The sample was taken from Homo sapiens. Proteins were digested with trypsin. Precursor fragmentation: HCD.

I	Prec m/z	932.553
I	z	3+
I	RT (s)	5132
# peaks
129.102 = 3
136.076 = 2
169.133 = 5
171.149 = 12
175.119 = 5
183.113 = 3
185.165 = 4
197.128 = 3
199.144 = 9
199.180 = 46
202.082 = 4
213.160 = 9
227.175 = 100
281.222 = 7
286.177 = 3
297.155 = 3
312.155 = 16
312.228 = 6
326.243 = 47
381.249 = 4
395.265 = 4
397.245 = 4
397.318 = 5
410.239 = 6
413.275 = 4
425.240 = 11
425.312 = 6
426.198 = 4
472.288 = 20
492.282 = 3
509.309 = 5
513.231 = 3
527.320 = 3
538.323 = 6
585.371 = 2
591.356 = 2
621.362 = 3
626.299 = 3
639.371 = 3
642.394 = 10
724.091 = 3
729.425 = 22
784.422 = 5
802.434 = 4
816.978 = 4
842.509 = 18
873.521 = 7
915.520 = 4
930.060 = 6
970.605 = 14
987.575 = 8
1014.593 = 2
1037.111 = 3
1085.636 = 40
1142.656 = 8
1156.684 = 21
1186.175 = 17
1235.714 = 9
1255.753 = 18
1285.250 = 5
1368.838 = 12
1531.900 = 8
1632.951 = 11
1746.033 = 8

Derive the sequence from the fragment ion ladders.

The neutral mass of the precursor (m/z 932.553, 3+) is 2794.637 Da.

Series: y; read from: C-terminus; start: water plus a proton (19.018):
y1 175.119: +156.101 = R
y? 472.288: +297.169 = residues left unassigned
y? 585.371: +113.083 = L/I
y? 642.394: +57.023 = G
y? 729.425: +87.031 = S
y? 842.509: +113.084 = L/I
y? 970.605: +128.096 = K
y? 1156.684: +186.079 = W
y? 1255.753: +99.069 = V
y? 1368.838: +113.085 = L/I
y? 1531.900: +163.062 = Y
y? 1632.951: +101.051 = T
y? 1746.033: +113.082 = L/I
From the last y ion up to MH+: 1049.61 = residues left unassigned

The b-ion series, read from the N-terminus, with a start of 1.007 (one proton):
b2 227.175: +226.168 = perhaps L/I + L/I
b3 326.243: +99.068 = V
b4 425.312: +99.069 = V

The complement of y 1746.033 lies 625.31 from b 425.312: residues left unassigned

The steps fix [gap 226.168]VV[gap 625.31]LTYLVWKLSGL[gap 297.169]R, where a mass stands for residues that they leave open. Each L may be isoleucine.

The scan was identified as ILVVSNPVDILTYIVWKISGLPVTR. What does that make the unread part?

226.168: IL, 226.168 by calculation
625.31: SNPVDI, 625.307 by calculation
297.169: PVT, 297.169 by calculation
Its calculated mass is 2794.636 Da, and the precursor gives 2794.637.

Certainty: high
Ion assignments: {"y_1": 175.119, "y_4": 472.288, "y_5": 585.371, "y_6": 642.394, "y_7": 729.425, "y_8": 842.509, "y_9": 970.605, "y_10": 1156.684, "y_11": 1255.753, "y_12": 1368.838, "y_13": 1531.900, "y_14": 1632.951, "y_14++": 816.978, "y_15": 1746.033, "y_15++": 873.521, "y_16++": 930.060, "y_17++": 987.575, "y_18++": 1037.111, "y_19++": 1085.636, "y_20++": 1142.656, "y_21++": 1186.175, "y_22++": 1235.714, "y_23++": 1285.250, "b_2": 227.175, "b_3": 326.243, "b_4": 425.312, "a_2": 199.180, "a_4": 397.318, "internal-PV-CO": 169.133, "internal-VV-CO": 171.149, "internal-LV-CO": 185.165, "internal-PV": 197.128, "internal-VV": 199.144, "internal-SN": 202.082, "internal-LV": 213.160, "internal-VVS": 286.177, "internal-PVD": 312.155, "internal-LVV": 312.228, "internal-PVDI": 425.240, "internal-NPVD": 426.198, "internal-PVDIL": 538.323, "internal-PVDILT": 639.371, "immonium Y": 136.076}